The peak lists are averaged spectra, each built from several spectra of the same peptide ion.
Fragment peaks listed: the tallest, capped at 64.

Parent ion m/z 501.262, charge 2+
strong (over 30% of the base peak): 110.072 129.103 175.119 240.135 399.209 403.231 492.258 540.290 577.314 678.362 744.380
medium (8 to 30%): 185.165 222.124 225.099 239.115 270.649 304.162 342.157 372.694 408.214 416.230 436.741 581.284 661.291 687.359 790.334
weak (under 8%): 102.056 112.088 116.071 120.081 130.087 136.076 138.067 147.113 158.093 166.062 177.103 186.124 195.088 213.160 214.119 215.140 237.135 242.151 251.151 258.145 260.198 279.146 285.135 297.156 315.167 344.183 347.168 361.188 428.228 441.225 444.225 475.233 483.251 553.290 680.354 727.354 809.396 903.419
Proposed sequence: EKGFHVER
P(correct): 0.99
Lower-ranked matches: -
Calculated mass: 1000.5090 Da
Explained intensity: 55%
Cleavages seen: 7 of 7
Source protein: Cytosol non-specific dipeptidase (pepD, P15288)
Protein positions: 42-49
Protein's organism: Escherichia coli
Residues the ladder does not order: none
Fragment annotation: 175.119 is y1 +R, 304.162 is y2 +E, 403.231 is y3 +V, 540.290 is y4 +H, 270.649 is y4^2, 687.359 is y5 +F, 344.183 is y5^2, 744.380 is y6 +G, 372.694 is y6^2, 436.741 is y7^2 +K, 258.145 is b2 +EK, 315.167 is b3 +G, 158.093 is y1-NH3, 727.354 is y6-NH3, 428.228 is y7-NH3^2, 240.135 is b2-H2O, 297.156 is b3-H2O, 444.225 is b4-H2O, 581.284 is b5-H2O, 680.354 is b6-H2O, 809.396 is b7-H2O, 102.056 is a1, 492.258 is p-H2O^2, 186.124 is internal KG, 237.135 is internal HV, 285.135 is internal FH, 342.157 is internal GFH, 441.225 is internal GFHV, 110.072 is Imm-H, 112.088 is Imm-R-NH3, 120.081 is Imm-F

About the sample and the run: The analysed material came from Escherichia coli. Fragmented by HCD.